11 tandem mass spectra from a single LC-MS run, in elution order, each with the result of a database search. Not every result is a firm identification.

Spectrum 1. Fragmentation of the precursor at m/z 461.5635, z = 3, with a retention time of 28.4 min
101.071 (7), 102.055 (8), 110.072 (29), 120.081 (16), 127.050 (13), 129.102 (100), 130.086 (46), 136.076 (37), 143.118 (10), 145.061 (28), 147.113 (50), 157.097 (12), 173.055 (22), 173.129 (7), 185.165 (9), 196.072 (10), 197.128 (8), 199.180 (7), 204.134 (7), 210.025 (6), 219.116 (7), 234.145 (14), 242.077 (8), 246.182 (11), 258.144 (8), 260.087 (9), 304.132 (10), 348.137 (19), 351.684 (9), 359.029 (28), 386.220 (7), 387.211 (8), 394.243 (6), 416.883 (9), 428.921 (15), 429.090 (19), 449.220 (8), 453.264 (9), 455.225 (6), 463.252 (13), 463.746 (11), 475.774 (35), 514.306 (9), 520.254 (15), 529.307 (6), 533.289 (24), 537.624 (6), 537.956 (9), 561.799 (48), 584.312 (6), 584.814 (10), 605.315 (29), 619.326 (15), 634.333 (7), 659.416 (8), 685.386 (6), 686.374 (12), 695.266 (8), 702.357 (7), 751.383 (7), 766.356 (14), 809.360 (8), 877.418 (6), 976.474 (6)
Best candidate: DGSGDYQSRGLVK selected as M+1
Estimated confidence: almost certain
Intensity explained: 49%
Protein: Misshapen-like kinase 1 (MINK1, Q8N4C8)
Fragment matches:
y1-H2O	129.102
y1	147.113
y10++	561.799
y1-NH3	130.086
immonium Y	136.076
y8++	475.774
y11++	605.315
a2	145.061
y9++	533.289
b2	173.055
y2	246.182
b3	260.087
b3-H2O	242.077
y6	659.416
immonium Q	101.071
y7++	394.243
parent-H2O+++	455.225

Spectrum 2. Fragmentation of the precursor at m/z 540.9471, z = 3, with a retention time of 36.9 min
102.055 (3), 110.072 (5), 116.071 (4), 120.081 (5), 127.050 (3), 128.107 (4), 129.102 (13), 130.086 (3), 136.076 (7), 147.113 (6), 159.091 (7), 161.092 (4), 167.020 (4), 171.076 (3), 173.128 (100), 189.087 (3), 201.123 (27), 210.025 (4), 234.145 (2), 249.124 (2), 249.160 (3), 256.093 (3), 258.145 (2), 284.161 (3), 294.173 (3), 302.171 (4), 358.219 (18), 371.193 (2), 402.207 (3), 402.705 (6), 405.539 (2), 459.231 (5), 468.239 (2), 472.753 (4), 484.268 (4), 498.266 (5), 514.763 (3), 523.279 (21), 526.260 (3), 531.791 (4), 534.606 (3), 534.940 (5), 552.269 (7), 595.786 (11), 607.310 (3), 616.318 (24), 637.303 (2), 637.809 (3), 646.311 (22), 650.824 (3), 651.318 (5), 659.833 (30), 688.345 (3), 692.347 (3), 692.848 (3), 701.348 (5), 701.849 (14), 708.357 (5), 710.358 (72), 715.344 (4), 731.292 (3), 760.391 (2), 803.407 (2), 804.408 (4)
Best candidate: SLTSWTNDQGARRK selected as M+1
Estimated confidence: almost certain
Intensity explained: 70%
Protein: Zinc finger CCCH-type antiviral protein 1 (ZC3HAV1, Q7Z2W4)
Fragment matches:
a2	173.128
y12++	710.358
y11++	659.833
b2	201.123
y10++	616.318
y9++	523.279
y6++	358.219
y12-NH3++	701.849
y1-H2O	129.102
immonium W	159.091
y1	147.113
parent-NH3+++	534.940
y11-NH3++	651.318
y12-H2O++	701.348
b3	302.171
internal TS-CO	161.092
y8++	472.753
y1-NH3	130.086
internal TS-H2O	171.076
y11-H2O++	650.824
y9-NH3++	514.763
y10-H2O++	607.310
b3-H2O	284.161
parent-H2O+++	534.606
internal TS	189.087
b4-H2O	371.193

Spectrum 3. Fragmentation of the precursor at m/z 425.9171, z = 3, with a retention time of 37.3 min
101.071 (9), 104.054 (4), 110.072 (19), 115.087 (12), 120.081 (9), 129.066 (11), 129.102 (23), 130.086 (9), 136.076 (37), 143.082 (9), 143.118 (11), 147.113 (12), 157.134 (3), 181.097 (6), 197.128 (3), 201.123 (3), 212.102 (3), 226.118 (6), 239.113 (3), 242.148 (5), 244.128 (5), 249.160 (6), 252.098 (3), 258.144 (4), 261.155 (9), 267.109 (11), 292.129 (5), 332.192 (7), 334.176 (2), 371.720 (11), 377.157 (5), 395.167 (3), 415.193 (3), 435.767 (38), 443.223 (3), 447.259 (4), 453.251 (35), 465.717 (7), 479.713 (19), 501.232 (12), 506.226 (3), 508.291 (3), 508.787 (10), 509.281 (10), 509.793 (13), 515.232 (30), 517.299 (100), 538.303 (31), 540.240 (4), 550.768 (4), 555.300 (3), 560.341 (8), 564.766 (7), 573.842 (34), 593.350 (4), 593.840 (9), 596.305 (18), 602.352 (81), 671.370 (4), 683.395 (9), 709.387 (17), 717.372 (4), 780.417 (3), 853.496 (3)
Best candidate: AGLYGLPRRSGK selected as M+1
Estimated confidence: almost certain
Intensity explained: 50%
Protein: Fatty acid synthase (FASN, P49327)
Fragment matches:
y9++	517.299
y11++	602.352
y8++	435.767
immonium Y	136.076
y10++	573.842
y1-H2O	129.102
y1	147.113
b2	129.066
y9-NH3++	508.787
a2	101.071
y11-NH3++	593.840
y1-NH3	130.086
y6-NH3	683.395
b3	242.148
y11-H2O++	593.350
internal LYGL	447.259
y8-NH3	853.496
y9-H2O++	508.291
internal GLY	334.176

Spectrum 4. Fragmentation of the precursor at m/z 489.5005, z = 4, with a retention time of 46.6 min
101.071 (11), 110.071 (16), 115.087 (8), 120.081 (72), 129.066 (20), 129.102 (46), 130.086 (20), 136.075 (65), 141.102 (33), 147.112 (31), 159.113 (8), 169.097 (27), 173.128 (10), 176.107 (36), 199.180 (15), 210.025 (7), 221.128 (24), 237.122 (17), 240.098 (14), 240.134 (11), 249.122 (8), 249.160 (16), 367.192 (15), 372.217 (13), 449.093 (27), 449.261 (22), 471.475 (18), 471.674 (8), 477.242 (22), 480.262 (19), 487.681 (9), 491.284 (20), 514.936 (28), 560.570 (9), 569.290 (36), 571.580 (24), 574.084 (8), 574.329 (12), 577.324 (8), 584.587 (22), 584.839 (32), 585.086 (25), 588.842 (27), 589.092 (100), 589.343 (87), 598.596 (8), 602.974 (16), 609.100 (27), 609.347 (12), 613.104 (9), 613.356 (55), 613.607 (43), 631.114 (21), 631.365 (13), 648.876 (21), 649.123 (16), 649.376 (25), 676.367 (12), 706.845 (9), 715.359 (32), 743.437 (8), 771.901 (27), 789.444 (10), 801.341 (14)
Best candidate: FTYLGSQDRARPPSGSSK selected as M+1
Estimated confidence: more likely than not
Fragment matches:
immonium F	120.081
immonium Y	136.075
y1-H2O	129.102
y16+++	569.290
y14++	715.359
y1	147.112
y15+++	514.936
y15++	771.901
a2	221.128
y14+++	477.242
y1-NH3	130.086
y17+++	602.974
immonium Q	101.071
y14-NH3++	706.845
b2	249.122

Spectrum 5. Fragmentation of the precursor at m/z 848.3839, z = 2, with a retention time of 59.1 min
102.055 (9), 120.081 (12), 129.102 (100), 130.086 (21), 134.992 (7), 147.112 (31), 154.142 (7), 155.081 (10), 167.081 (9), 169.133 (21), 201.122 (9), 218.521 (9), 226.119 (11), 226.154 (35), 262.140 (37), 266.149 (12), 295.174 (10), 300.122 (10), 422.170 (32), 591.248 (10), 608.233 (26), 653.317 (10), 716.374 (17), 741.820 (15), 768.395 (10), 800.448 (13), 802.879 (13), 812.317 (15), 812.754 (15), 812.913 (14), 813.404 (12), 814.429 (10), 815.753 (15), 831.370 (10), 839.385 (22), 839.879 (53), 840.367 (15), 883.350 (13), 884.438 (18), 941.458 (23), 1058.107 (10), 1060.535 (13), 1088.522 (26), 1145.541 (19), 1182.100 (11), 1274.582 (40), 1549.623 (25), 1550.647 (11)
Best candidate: RLVGEEEAGFGEC(cam)DK
Estimated confidence: almost certain
Intensity explained: 61%
Protein: Endonuclease domain-containing 1 protein (ENDOD1, O94919)
Fragment matches:
y1-H2O	129.102
parent-NH3++	839.879
b12	1274.582
y2	262.140
y3	422.170
y1	147.112
b10	1088.522
y5	608.233
b14	1549.623
b9	941.458
parent-H2O++	839.385
y1-NH3	130.086
b11	1145.541
b8	884.438
y7	812.317
y8	883.350
a10	1060.535
b7	813.404
immonium F	120.081
immonium E	102.055

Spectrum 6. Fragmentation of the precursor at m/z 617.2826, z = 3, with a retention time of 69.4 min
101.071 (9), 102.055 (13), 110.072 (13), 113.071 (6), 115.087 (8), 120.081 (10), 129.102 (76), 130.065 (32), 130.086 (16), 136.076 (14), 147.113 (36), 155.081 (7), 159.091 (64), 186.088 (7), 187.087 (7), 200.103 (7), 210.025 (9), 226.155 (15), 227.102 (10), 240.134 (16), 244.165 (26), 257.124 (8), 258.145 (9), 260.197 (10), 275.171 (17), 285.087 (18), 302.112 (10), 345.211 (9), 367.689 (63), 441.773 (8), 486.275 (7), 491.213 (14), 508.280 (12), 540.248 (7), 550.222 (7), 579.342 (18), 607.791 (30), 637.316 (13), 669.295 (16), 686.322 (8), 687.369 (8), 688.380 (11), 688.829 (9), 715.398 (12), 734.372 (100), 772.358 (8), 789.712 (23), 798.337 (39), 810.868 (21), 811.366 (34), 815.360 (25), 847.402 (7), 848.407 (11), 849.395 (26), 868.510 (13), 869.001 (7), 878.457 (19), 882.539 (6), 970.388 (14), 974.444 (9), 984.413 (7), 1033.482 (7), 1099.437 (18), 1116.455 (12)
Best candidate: R(cit)NREEEWDPEYTPK
Estimated confidence: highly likely
Intensity explained: 58%
Protein: Thyroid hormone receptor-associated protein 3 (THRAP3, Q9Y2W1)
Fragment matches:
y6	734.372
y1-H2O	129.102
immonium W	159.091
y6++	367.689
b6-NH3	798.337
y1	147.113
y2	244.165
y7	849.395
b6	815.360
b8-NH3	1099.437
b5-NH3	669.295
y1-NH3	130.086
y2-H2O	226.155
immonium Y	136.076
internal PEYT	491.213
y5	637.316
immonium E	102.055
y4	508.280
b8	1116.455
internal WD	302.112
internal PE	227.102
y3	345.211
b5	686.322
b8-NH3++	550.222
b7-NH3	984.413
b4-NH3	540.248

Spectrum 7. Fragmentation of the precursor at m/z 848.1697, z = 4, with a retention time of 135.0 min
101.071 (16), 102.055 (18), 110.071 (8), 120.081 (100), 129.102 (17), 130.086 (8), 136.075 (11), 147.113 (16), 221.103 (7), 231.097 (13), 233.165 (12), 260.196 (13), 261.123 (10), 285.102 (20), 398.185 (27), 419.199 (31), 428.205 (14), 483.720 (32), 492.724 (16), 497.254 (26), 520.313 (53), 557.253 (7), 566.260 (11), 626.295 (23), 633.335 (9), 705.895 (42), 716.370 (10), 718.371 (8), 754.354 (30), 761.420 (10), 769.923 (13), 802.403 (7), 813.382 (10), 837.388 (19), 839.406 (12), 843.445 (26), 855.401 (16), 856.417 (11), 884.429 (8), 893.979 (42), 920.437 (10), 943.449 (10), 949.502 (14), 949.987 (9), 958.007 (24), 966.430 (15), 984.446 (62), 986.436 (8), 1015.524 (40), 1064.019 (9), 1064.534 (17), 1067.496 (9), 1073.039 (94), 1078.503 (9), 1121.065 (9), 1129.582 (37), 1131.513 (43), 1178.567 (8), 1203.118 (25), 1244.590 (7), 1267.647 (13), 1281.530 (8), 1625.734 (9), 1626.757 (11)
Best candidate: M(ox)HIVEQTEFIDDQTFQPHRSTALQPYIK selected as M+1
Estimated confidence: highly likely
Intensity explained: 83%
Protein: Rho GTPase-activating protein 35 (ARHGAP35, Q9NRY4)
Fragment matches:
immonium F	120.081
y18++	1073.039
b8	984.446
y4	520.313
b9	1131.513
y12++	705.895
y15++	893.979
y17++	1015.524
y19++	1129.582
b8-H2O++	483.720
b7-H2O++	419.199
b6	754.354
b3	398.185
b4	497.254
y20++	1203.118
y16++	958.007
b5	626.295
b2	285.102
b7-H2O	837.388
immonium E	102.055
y1-H2O	129.102
y18-NH3++	1064.534
b8++	492.724
b7	855.401
y1	147.113
immonium Q	101.071
b8-H2O	966.430
y16-NH3++	949.502
b7++	428.205
y21++	1267.647
y13++	769.923
y2	260.196
internal TE	231.097
immonium Y	136.075
b9++	566.260
internal PY	261.123
y19-NH3++	1121.065
immonium H	110.071
y1-NH3	130.086
b2-CH4SO	221.103
b10	1244.590
b9-H2O++	557.253

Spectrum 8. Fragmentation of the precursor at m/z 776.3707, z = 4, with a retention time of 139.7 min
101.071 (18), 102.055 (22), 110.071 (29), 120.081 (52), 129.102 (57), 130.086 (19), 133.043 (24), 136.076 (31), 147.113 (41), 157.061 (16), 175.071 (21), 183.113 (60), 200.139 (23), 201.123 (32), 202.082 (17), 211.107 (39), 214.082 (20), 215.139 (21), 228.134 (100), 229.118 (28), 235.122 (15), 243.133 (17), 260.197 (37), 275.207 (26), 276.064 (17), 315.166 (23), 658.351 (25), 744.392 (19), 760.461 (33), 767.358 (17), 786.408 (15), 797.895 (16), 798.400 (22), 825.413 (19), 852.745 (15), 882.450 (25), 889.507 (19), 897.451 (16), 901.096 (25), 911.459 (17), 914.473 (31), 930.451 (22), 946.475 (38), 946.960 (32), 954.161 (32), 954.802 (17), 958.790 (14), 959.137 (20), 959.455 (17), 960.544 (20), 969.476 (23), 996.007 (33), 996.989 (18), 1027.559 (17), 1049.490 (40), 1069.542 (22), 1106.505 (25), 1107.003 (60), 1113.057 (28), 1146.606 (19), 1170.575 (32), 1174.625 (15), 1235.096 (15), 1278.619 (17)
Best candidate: LNSSGSSEDSFVEIRM(ox)AEGEAEGSVKEIK selected as M+1
Estimated confidence: almost certain
Intensity explained: 58%
Protein: Optineurin (OPTN, Q96CV9)
Fragment matches:
b2	228.134
b21++	1107.003
y1-H2O	129.102
immonium F	120.081
y1	147.113
b2-NH3	211.107
y17++	946.475
y2	260.197
y7	760.461
y18++	996.007
internal VE-CO	201.123
y21++	1170.575
y17-CH4SO++	914.473
internal VE	229.118
y20++	1113.057
b3	315.166
a2	200.139
y19++	1069.542
immonium E	102.055
internal SS	175.071
internal EI-CO	215.139
y9	960.544
y1-NH3	130.086
y8	889.507
y15++	825.413
y11	1146.606
internal EI	243.133
internal NS	202.082
y23++	1278.619
internal SS-H2O	157.061
y22++	1235.096
y23+++	852.745
y27+++	958.790

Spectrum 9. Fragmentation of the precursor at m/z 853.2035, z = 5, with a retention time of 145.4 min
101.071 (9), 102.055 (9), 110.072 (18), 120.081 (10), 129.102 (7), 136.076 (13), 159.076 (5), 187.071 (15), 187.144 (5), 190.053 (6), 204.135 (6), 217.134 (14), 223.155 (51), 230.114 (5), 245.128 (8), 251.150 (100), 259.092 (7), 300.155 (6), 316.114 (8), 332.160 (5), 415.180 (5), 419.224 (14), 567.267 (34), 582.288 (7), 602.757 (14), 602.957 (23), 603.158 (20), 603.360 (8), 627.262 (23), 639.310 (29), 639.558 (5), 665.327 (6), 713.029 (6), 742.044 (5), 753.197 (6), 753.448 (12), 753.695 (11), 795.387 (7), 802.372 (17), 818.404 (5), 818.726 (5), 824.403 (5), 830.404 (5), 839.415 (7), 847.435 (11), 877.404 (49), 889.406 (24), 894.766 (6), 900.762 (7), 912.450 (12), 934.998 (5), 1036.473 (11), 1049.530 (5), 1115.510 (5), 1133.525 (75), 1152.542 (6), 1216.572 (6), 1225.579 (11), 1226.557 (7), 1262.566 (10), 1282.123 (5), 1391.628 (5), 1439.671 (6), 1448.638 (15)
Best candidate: HLPSTEPDPHVVRIGWSLDSC(cam)STQLGEEPFSYGYGGTGK selected as M+1
Estimated confidence: highly likely
Intensity explained: 75%
Protein: Heterogeneous nuclear ribonucleoprotein U-like protein 1 (HNRNPUL1, Q9BUJ2)
Fragment matches:
b2	251.150
y11	1133.525
a2	223.155
b8	877.404
y11++	567.267
y7	639.310
y9	889.406
internal PSTEPD	627.262
immonium H	110.072
y8	802.372
y14	1448.638
internal GE	187.071
internal PF-CO	217.134
y5	419.224
immonium Y	136.076
y10	1036.473
immonium F	120.081
y12	1262.566
immonium E	102.055
immonium Q	101.071
internal GEE	316.114
internal PF	245.128
y6	582.288
b24+++	900.762
b21+++	795.387
y1-H2O	129.102
internal EE	259.092
b6	665.327
internal LGE	300.155
y2	204.135
b19+++	713.029
b22+++	824.403
internal PSTE	415.180
internal TQ	230.114
internal PFS	332.160
internal GT	159.076
y11-H2O	1115.510
b20+++	742.044

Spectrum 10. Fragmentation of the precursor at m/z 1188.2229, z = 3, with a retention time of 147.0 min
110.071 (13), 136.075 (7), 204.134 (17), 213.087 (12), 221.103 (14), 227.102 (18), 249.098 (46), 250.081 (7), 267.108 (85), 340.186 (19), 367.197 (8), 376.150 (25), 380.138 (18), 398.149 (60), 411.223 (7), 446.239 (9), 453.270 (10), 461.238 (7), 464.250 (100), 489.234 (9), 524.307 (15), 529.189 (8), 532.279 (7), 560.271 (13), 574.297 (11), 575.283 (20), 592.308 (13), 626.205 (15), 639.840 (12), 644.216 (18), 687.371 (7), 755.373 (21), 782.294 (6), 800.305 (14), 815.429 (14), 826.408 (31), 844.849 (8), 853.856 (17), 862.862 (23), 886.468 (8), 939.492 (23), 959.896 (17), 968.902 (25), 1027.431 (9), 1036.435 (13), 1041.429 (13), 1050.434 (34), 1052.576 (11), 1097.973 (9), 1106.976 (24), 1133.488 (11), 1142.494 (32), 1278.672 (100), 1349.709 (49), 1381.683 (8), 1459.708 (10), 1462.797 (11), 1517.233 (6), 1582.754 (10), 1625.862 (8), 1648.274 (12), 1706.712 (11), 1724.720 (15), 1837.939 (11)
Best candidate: EHMMDGVTTRTFC(cam)GTPDYIAPEIIAYQPYGK selected as M+1
Estimated confidence: almost certain
Intensity explained: 91%
Protein: Protein kinase C alpha type (PRKCA, P17252)
Fragment matches:
y4	464.250
y11	1278.672
b2	267.108
b3	398.149
y12	1349.709
b2-H2O	249.098
b18++	1050.434
b20++	1142.494
y7	826.408
internal PDY	376.150
b17++	968.902
b19++	1106.976
b15++	862.862
y8	939.492
y6	755.373
y5-NH3	575.283
internal PEI	340.186
b3-H2O	380.138
b5	644.216
internal PE	227.102
b15-H2O++	853.856
b17-H2O++	959.896
y2	204.134
b15	1724.720
b5-H2O	626.205
internal PEIIA	524.307
b7	800.305
y5	592.308
internal PDYIA	560.271
b18-H2O++	1041.429
immonium H	110.071
y29++	1648.274
internal PD	213.087
y11++	639.840
y13	1462.797
y9	1052.576
y16	1837.939
b20-H2O++	1133.488
b15-H2O	1706.712
internal PEII	453.270
y28++	1582.754
internal PDYI	489.234
y4-H2O	446.239
b19-H2O++	1097.973
b4	529.189
y14	1625.862
y24++	1381.683
y3	367.197
internal PEIIAY	687.371
immonium Y	136.075
internal IAPE	411.223
b7-H2O	782.294
y27++	1517.233

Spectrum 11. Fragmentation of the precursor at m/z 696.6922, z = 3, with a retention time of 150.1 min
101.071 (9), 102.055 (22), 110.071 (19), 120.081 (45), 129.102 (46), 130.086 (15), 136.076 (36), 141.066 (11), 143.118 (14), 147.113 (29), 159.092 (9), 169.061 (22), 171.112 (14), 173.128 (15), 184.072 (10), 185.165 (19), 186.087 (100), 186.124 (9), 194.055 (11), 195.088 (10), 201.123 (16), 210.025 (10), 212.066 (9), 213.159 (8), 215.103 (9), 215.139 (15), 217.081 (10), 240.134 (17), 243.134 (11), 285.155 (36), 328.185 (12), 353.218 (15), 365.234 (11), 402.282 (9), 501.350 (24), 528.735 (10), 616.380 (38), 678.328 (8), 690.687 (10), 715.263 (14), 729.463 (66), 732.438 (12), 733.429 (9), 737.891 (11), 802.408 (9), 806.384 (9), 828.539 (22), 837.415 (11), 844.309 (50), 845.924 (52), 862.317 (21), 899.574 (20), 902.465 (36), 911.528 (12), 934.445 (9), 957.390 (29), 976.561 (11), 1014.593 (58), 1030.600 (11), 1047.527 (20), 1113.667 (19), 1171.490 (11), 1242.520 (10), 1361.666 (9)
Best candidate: ANVISELNSILQQMN(deam)REK
Estimated confidence: more likely than not
Also possible: ANVISELNSILQQ(deam)MNREK [less likely]
Too few site-determining ions to place the modification firmly.
Fragment matches (best match):
b2	186.087
y14++	845.924
y1-H2O	129.102
y15++	902.465
b3	285.155
y1	147.113
b2-NH3	169.061
immonium E	102.055
y8	1047.527
y1-NH3	130.086
y12++	737.891
y14-NH3++	837.415
parent-H2O+++	690.687
y7	934.445
y13++	802.408
y11	1361.666
y6	806.384
immonium Q	101.071
y5	678.328

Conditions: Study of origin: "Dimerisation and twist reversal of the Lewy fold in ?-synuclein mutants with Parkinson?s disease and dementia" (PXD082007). Derived from Homo sapiens. Sample conditions: material: brain; extract: sarkosyl-insoluble fraction; clinical group: Parkinson's disease; method: label-free LC-MS/MS, Q Exactive Plus. The protease here was trypsin. Ion dissociation was performed by HCD.